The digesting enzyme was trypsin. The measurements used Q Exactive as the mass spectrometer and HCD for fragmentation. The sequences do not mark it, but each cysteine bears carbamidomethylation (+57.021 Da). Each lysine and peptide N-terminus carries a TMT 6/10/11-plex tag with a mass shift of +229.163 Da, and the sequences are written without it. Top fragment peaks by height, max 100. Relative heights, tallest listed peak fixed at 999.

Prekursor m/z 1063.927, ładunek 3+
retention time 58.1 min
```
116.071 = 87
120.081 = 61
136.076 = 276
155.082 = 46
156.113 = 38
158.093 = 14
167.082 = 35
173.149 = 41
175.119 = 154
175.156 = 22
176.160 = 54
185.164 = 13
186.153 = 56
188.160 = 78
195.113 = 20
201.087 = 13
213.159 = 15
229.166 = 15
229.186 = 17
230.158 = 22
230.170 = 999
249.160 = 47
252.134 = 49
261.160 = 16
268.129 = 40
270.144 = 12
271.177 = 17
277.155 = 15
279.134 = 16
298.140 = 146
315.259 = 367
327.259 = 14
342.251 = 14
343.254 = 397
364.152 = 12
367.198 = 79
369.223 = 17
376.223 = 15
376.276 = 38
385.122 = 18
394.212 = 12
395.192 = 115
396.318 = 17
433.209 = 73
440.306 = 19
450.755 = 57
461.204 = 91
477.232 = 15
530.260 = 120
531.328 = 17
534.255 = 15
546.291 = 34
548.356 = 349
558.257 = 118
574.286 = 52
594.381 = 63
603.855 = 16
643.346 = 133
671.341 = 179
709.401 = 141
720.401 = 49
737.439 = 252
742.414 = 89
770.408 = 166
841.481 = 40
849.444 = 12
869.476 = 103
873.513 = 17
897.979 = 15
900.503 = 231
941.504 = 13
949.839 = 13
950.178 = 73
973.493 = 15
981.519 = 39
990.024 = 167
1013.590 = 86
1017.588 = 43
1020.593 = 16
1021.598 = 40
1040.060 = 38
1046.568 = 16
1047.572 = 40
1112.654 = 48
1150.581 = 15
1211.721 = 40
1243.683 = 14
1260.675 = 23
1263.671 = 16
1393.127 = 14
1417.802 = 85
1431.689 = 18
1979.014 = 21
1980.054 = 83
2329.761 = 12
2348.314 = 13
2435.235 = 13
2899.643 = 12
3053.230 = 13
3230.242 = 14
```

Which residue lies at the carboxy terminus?
Arginine [R].

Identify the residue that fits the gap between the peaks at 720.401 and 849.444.
Observed 129.043, residue mass 129.043, matched to glutamate (E).

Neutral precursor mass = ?
3188.759 Da; that is (m/z − 1.00728) times 3.

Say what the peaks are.
120.08 [Imm-F] | 136.08 [Imm-Y] | 155.08 [int PG] | 158.09 [y1-NH3] | 175.12 [y1] | 185.16 [int IV-CO] | 195.11 [int PP] | 201.09 [int GE[+14.0157]] | 213.16 [int IV] | 230.17 [whole tag] | 249.16 [int YI-CO] | 252.13 [int PPG] | 261.16 [int FL] | 271.18 [y2-NH3] | 277.16 [int YI] | 298.14 [int PGE[+14.0157]] | 315.26 [a1] | 343.25 [b1] | 364.15 [int GE[+14.0157]Y] | 376.22 [int YIV] | 395.19 [int PPGE[+14.0157]] | 433.21 [int PSTF] | 440.31 [b2] | 461.20 [int PGE[+14.0157]Y] | 477.23 [int GE[+14.0157]YI] | 531.33 [y4-NH3] | 548.36 [y4] | 558.26 [int PPGE[+14.0157]Y] | 574.29 [int PGE[+14.0157]YI] | 594.38 [b4] | 603.86 [y8 2+] | 671.34 [int PPGE[+14.0157]YI] | 709.40 [y10 2+] | 720.40 [y6] | 737.44 [b5] | 849.44 [y7] | 897.98 [y13 2+] | 900.50 [b6] | 941.50 [y14 2+] | 949.84 [y23 3+] | 981.52 [y15-NH3 2+] | 990.02 [y15 2+] | 1013.59 [b7] | 1112.65 [b8] | 1211.72 [b9] | 1417.80 [y10]

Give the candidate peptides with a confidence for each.
LPPGE[+14.0157]YIVVPSTFEPNKEGDFLLR
Posterior probability: 0.90